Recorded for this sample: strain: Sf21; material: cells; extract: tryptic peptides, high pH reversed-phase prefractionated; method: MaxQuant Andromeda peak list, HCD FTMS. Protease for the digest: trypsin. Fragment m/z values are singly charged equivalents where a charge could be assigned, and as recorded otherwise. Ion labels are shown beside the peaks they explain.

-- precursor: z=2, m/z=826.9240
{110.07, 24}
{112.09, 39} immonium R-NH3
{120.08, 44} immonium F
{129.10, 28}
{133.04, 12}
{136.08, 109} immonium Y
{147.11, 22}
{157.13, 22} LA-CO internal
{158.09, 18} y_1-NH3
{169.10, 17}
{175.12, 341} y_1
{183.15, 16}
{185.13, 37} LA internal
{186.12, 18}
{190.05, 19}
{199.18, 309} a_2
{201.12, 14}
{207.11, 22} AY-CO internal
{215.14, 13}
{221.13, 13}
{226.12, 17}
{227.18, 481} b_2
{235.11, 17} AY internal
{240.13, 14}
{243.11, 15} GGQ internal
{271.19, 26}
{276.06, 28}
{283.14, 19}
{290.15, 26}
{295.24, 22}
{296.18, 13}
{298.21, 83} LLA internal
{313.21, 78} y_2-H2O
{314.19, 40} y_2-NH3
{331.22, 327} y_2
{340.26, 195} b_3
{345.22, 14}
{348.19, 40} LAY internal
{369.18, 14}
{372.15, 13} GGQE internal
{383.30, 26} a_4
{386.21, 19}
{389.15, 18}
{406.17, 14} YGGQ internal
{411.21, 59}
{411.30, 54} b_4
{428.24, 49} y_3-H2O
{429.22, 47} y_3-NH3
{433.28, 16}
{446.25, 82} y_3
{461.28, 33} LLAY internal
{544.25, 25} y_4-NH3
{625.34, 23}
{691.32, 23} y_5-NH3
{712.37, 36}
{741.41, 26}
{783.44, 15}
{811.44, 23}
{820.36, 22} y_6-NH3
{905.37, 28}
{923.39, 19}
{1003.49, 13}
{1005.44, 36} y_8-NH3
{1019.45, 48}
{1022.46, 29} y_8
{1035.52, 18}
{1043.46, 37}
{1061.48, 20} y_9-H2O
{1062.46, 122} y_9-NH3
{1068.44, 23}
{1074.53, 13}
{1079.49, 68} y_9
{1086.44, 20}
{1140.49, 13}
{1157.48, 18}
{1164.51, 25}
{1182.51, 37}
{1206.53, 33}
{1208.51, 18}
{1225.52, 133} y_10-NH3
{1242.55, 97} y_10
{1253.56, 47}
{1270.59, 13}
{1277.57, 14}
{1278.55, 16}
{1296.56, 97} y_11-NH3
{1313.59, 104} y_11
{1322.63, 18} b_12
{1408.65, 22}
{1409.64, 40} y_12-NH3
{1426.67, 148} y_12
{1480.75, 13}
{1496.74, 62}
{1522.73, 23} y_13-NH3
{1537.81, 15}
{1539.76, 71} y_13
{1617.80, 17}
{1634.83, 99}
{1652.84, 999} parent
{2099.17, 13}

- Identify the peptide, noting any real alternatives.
  LLLAYGGQEFDDRR (very strong)

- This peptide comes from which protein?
  glutathione transferase (LOC118272015, A0A9R0EM50, Spodoptera frugiperda), residues 20 to 33 (shared; other genes: 2).

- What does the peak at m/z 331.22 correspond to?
  You are looking at y_2 at m/z 331.22, which corresponds to the last 2 residues (RR), charge 1+.